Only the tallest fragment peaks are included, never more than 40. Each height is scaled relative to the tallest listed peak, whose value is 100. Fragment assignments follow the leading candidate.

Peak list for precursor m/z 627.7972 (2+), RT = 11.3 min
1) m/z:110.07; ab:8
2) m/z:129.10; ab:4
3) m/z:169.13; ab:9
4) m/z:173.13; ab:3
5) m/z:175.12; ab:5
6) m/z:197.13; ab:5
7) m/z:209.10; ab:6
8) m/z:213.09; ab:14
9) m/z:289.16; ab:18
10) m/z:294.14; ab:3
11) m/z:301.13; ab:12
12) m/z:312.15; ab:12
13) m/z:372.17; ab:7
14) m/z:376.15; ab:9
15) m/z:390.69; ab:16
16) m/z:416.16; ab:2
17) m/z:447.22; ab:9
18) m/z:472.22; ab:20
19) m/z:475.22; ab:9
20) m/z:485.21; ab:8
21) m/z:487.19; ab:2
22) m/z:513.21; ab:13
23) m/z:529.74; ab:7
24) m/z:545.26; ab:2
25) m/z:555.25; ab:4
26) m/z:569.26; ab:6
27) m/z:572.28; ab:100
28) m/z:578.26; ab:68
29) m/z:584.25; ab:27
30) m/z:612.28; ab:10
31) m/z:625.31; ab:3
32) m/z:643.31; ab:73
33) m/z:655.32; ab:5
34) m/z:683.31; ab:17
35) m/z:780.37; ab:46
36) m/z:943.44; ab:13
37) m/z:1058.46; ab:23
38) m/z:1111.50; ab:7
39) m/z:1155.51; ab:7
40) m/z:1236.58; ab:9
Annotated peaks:
y1: 175.12
y2: 289.16
y5: 572.28
y6: 643.31
y8: 943.44
y8++: 472.22
y9: 1058.46
y9++: 529.74
y10: 1155.51
y10++: 578.26
b2: 197.13
b3: 312.15
b4: 475.22
b5: 612.28
b6: 683.31
b7: 780.37
b7++: 390.69
y5-NH3: 555.25
y6-H2O: 625.31
y10-H2O++: 569.26
b3-H2O: 294.14
a2: 169.13
a4: 447.22
a6: 655.32
int(HA): 209.10
int(PD): 213.09
int(YH): 301.13
int(YHA): 372.17
int(PDY): 376.15
int(DYH): 416.16
int(DYHA): 487.19
int(PDYH): 513.21
int(PDYHA): 584.25
immonium H: 110.07
Proposed peptide: VPDYHAPGENR (confident, 99%)
Modified residues: none
Formula: C54H79N17O18
Bond coverage: 9 of 10
Protein match: Glucose-methanol-choline oxidoreductase N-terminal domain-containing protein (SMACR_06860, A0A8S8Z9Q7)
Protein positions: 651-661
Measured neutral mass: 1253.580 Da

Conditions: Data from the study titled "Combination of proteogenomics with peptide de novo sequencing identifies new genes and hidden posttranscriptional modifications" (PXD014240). The sample originates from Sordaria macrospora. Sample conditions: strain: R19027 (wild type); genotype: wild type; genome: PRJNA391581; material: mycelium; time: 7 days; medium: BMM liquid medium; method: trypsin digestion, pH 8. Enzyme used for proteolysis: trypsin.